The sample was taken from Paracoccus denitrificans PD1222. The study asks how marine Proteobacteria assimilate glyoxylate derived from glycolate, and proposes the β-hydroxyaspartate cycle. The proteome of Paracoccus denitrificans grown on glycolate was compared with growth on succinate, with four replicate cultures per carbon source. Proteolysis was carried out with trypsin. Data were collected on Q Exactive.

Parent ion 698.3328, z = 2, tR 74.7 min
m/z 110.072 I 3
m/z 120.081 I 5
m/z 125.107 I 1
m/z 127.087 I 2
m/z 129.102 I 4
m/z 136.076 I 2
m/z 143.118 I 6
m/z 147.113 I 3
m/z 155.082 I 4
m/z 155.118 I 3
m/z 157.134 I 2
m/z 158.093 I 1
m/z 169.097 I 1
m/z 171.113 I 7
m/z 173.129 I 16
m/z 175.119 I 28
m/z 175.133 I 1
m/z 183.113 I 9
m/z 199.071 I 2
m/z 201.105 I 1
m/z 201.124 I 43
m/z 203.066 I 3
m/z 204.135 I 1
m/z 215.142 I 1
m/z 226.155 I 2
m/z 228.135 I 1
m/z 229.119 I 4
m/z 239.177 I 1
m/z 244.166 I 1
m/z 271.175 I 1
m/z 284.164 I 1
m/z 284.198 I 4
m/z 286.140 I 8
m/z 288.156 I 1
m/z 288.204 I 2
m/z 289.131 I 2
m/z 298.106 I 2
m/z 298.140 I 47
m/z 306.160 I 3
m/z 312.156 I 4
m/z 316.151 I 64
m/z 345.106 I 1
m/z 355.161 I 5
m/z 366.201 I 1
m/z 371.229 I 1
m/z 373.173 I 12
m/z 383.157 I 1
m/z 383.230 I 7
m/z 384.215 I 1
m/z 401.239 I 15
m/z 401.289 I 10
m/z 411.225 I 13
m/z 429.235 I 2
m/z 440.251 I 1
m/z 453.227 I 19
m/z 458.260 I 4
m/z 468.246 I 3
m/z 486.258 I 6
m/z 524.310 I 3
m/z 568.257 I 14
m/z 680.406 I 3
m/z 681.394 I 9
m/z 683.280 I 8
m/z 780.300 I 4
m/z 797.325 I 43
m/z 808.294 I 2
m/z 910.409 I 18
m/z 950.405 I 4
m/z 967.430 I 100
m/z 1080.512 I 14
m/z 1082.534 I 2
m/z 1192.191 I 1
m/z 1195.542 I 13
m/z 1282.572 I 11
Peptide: LSDIGINDDFMR
ID confidence: 0.99
Alternatives: -
Mods: none
Molecular formula: C59H94N16O21S
Error: +0.7 ppm
Bonds covered: 11 of 11
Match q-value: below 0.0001
Protein match: Membrane protein of uknown function UCP014873 (Pden_2287, A1B4D4)
Protein positions: 94-105
Organism: Paracoccus denitrificans
Ion assignments: 175.12 is y1+, 306.16 is y2+, 453.23 is y3+, 568.26 is y4+, 683.28 is y5+, 797.33 is y6+, 910.41 is y7+, 967.43 is y8+, 1080.51 is y9+, 1195.54 is y10+, 1282.57 is y11+, 201.12 is b2+, 316.15 is b3+, 429.24 is b4+, 486.26 is b5+, 158.09 is y1-NH3+, 289.13 is y2-NH3+, 780.30 is y6-NH3+, 950.41 is y8-NH3+, 183.11 is b2-H2O+, 298.14 is b3-H2O+, 411.23 is b4-H2O+, 468.25 is b5-H2O+, 173.13 is a2+, 288.16 is a3+, 401.24 is a4+, 458.26 is a5+, 143.12 is int. IG-CO, 171.11 is int. IG, 203.07 is int. SD, 228.14 is int. IN, 229.12 is int. DI, 284.20 is int. IGI, 286.14 is int. DIG, 345.11 is int. NDD, 373.17 is int. SDIG, 120.08 is F immonium